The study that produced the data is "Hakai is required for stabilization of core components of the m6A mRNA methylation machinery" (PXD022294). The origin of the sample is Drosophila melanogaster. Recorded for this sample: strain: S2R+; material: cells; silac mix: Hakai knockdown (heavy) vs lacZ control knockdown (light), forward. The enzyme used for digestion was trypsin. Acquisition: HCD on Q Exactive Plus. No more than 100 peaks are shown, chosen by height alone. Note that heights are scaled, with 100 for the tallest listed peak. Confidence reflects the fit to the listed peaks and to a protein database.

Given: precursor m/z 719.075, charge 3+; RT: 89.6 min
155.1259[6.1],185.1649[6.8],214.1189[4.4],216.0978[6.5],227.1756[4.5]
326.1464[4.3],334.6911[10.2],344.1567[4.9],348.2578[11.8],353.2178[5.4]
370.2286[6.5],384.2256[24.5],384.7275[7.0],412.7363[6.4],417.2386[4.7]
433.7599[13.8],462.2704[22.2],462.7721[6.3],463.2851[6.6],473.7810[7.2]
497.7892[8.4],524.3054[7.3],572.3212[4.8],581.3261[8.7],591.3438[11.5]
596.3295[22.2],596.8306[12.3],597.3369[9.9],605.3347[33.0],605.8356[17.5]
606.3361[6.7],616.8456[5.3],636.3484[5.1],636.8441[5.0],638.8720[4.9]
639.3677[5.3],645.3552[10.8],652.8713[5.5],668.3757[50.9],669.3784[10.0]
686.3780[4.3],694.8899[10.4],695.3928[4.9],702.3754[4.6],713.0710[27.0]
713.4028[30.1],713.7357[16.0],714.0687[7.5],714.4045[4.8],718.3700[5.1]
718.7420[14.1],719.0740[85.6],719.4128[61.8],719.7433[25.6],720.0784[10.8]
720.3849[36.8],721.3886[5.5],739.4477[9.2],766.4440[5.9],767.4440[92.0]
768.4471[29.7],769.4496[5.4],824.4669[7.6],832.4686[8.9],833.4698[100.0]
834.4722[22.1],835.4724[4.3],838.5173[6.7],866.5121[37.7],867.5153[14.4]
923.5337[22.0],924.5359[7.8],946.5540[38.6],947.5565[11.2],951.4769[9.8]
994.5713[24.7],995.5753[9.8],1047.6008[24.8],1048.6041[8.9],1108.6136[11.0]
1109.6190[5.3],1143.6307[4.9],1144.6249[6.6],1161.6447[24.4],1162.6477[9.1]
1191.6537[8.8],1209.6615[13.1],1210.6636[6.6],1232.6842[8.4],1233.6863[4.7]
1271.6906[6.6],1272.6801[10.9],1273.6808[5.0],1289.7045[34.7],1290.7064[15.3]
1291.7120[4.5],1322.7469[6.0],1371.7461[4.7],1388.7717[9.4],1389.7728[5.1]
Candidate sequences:
1) SR(+10)VPFAVVGANTIIEQDGK(+8)K(+8) 0.99
Modifications: a heavy SILAC label on R2, a heavy SILAC label on K19 and a heavy SILAC label on K20; Calculated monoisotopic mass: 2154.2007 Da; Intensity explained: 91%; Backbone bonds with an ion: 13 of 19; Source protein: Protein peanut (pnut, P40797); Neutral mass: 2154.203 Da
Fragment matches: 155.1259: y1, 216.0978: int(NT), 227.1756: int(II), 334.6911: b6^2, 344.1567: int(GANT), 348.2578: y3, 353.2178: b3, 384.2256: b7^2, 384.7275: b7^2 13C, 417.2386: y7^2, 433.7599: b8^2, 462.2704: b9^2, 462.7721: b9^2 13C, 463.2851: y4, 473.7810: y8^2, 497.7892: b10^2, 524.3054: y9^2, 572.3212: y10-H2O^2, 581.3261: y10^2, 591.3438: y5, 596.3295: b12-H2O^2, 596.8306: b12-H2O^2 13C, 597.3369: b12-H2O^2 13C2, 605.3347: b12^2, 605.8356: b12^2 13C, 606.3361: b12^2 13C2, 616.8456: y11^2, 636.3484: y12-H2O^2, 636.8441: y12-H2O^2 13C, 645.3552: y12^2, 652.8713: b13-H2O^2, 668.3757: b6, 669.3784: b6 13C, 686.3780: y13-NH3^2, 694.8899: y13^2, 695.3928: y13^2 13C, 702.3754: y6-H2O, 713.0710: precursor-H2O^3, 713.4028: precursor-H2O^3 13C, 713.7357: precursor-H2O^3 13C2, 714.0687: precursor-H2O^3 13C3, 719.0740: precursor^3, 719.4128: precursor^3 13C, 719.7433: precursor^3 13C2, 720.0784: precursor^3 13C3, 739.4477: a7, 767.4440: b7, 768.4471: b7 13C, 769.4496: b7 13C2, 833.4698: y7, 834.4722: y7 13C, 835.4724: y7 13C2, 838.5173: a8, 866.5121: b8, 867.5153: b8 13C, 923.5337: b9, 924.5359: b9 13C, 946.5540: y8, 947.5565: y8 13C, 994.5713: b10, 995.5753: b10 13C, 1047.6008: y9, 1048.6041: y9 13C, 1108.6136: b11, 1109.6190: b11 13C, 1143.6307: y10-H2O, 1144.6249: y10-NH3, 1161.6447: y10, 1162.6477: y10 13C, 1191.6537: b12-H2O, 1209.6615: b12, 1210.6636: b12 13C, 1232.6842: y11, 1233.6863: y11 13C, 1271.6906: y12-H2O, 1272.6801: y12-NH3, 1273.6808: y12-NH3 13C, 1289.7045: y12, 1290.7064: y12 13C, 1291.7120: y12 13C2, 1322.7469: b13, 1371.7461: y13-NH3, 1388.7717: y13, 1389.7728: y13 13C